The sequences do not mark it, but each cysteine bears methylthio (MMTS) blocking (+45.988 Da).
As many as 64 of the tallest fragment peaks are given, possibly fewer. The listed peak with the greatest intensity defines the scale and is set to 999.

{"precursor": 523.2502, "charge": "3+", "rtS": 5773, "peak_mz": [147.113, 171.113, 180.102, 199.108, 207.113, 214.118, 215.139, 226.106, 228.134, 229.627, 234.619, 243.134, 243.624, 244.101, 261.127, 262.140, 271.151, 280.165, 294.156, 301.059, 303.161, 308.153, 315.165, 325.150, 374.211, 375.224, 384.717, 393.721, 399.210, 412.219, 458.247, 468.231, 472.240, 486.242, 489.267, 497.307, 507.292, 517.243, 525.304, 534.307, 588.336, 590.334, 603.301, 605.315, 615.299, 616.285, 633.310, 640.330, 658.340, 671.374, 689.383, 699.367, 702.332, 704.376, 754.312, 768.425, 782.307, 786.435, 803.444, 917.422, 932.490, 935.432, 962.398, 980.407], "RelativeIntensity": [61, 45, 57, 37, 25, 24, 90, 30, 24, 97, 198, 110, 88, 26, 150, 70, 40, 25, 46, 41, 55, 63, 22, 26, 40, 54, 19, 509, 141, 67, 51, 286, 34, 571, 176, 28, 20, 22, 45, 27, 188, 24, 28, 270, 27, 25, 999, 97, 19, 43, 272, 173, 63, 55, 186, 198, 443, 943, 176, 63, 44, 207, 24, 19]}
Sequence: RNQSFCPTVNLDK, 99%
Formula: C65H106N20O21S2; Calculated mass: 1566.7283 Da; Share of listed intensity explained: 82%; Backbone bonds with an ion: 11 of 12; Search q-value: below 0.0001; Source protein: Large ribosomal subunit protein uL15 (Rpl27a, P14115); Protein's organism: Mus musculus; Stretches of unproven order: R1-N2
Peaks accounted for: y1 (147.113), y2 (262.140), y3 (375.224), y4 (489.267), y5 (588.336), y6 (689.383), y7 (786.435), y7++ (393.721), y8 (935.432), b2 (271.151), b3 (399.210), b4 (486.242), b4++ (243.624), b5 (633.310), b6 (782.307), b8 (980.407), y4-NH3 (472.240), y6-H2O (671.374), y7-H2O (768.425), y7-H2O++ (384.717), y8-H2O (917.422), b4-H2O (468.231), b4-H2O++ (234.619), b5-H2O (615.299), b5-NH3 (616.285), b5-H2O++ (308.153), b8-H2O (962.398), a4 (458.247), a5 (605.315), a6 (754.312), p-H2O+++ (517.243), internal PT-CO (171.113), internal PT (199.108), internal VN (214.118), internal NL (228.134), internal TVN (315.165), internal PTVN (412.219), internal PTVNL (525.304), internal PTVNLD (640.330)

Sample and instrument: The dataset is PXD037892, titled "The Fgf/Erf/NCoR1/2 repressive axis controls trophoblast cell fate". The origin of the sample is Mus musculus. Sample details: strain: TSGFP trophoblast stem cell line; material: trophoblast stem cells; genotype: Tbl1x-3xFlag overexpression; treatment: PD0325901; dose: 3 µM; extract: anti-FLAG co-immunoprecipitation of nuclear extract, on-bead digest; method: Orbitrap Fusion Lumos. Proteins were subjected to digestion with trypsin. Fragmentation type: HCD.